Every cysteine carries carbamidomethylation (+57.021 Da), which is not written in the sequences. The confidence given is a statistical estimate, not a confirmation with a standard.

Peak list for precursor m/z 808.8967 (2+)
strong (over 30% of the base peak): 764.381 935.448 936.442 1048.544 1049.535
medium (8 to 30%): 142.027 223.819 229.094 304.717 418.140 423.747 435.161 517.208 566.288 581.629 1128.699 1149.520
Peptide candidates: {"NNGPSVLGNPTTSSGSK": 0.90}
PTMs: none | Formula: C65H109N21O27 | Theoretical neutral mass: 1615.7802 Da | Precursor mass error: -0.8 ppm | Intensity explained: 39% | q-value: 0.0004 | Observed mass: 1615.779 Da
Identified fragments: b2 229.094, y6 566.288, y8 764.381, y10 935.448, y11 1048.544

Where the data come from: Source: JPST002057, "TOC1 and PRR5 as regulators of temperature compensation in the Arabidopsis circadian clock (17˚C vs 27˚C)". The biological source of the sample is Arabidopsis thaliana. Digestion: trypsin. The fragmentation method was HCD, and the measurements were made on Orbitrap Exploris 480.